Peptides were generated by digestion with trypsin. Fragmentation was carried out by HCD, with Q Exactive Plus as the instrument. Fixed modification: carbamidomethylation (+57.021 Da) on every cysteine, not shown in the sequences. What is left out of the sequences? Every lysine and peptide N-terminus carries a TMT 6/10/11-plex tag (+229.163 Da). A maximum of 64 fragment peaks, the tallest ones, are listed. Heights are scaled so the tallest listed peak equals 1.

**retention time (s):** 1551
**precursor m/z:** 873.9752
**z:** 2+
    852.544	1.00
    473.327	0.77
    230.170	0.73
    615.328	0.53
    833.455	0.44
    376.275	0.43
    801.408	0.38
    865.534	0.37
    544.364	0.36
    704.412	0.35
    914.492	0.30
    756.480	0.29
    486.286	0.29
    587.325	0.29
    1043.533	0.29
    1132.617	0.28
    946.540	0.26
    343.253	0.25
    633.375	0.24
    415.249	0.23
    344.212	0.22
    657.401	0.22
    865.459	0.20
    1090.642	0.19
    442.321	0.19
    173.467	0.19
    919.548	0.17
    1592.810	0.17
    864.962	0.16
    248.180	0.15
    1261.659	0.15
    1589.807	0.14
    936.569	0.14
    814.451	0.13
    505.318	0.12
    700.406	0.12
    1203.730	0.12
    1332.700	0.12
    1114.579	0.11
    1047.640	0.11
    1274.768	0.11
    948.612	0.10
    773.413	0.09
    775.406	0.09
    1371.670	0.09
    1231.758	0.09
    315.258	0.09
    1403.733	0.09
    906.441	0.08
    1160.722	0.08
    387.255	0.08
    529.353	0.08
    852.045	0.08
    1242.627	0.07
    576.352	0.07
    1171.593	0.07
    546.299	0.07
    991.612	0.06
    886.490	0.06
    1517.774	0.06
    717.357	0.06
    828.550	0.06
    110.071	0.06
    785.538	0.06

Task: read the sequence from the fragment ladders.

Charge 2+ and m/z 873.9752 put the neutral mass of the precursor at 1745.936 Da.

y ladder, starting at 19.018 for water plus a proton, read from the C-terminus:
y1 376.275: +357.257 = K(+229.16)
y2 505.318: +129.043 = E
y3 576.352: +71.034 = A
y4 633.375: +57.023 = G
y5 704.412: +71.037 = A
y6 833.455: +129.043 = E
y7 946.540: +113.085 = L/I
y8 1132.617: +186.077 = W
y9 1261.659: +129.042 = E
y10 1332.700: +71.041 = A
y11 1403.733: +71.033 = A
From the last y ion to the whole peptide (MH+): 343.21 = N with the terminal +229.16

The b series is read from the N-terminus and starts from a proton (1.007):
b1 344.212: +343.205 = N with the terminal +229.16
b2 415.249: +71.037 = A
b3 486.286: +71.037 = A
b4 615.328: +129.042 = E
b5 801.408: +186.080 = W
b6 914.492: +113.084 = L/I
b7 1043.533: +129.041 = E
b8 1114.579: +71.046 = A
b9 1171.593: +57.014 = G
b10 1242.627: +71.034 = A
b11 1371.670: +129.043 = E
From the last b ion to the whole peptide (MH+, less water): 357.26 = K(+229.16)

Spectrum assigned to NAAEWIEAGAEK (calc. 1745.935 Da). The ladders do not distinguish L from I.

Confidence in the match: 99%
Peak identities:
230.170	whole tag
344.212	b1
376.275	y1
387.255	a2
415.249	b2
486.286	b3
505.318	y2
576.352	y3
615.328	b4
633.375	y4
704.412	y5
773.413	a5
801.408	b5
833.455	y6
864.962	parent-H2O++
865.459	parent-NH3++
886.490	a6
914.492	b6
946.540	y7
1043.533	b7
1114.579	b8
1132.617	y8
1171.593	b9
1242.627	b10
1261.659	y9
1332.700	y10
1371.670	b11
1403.733	y11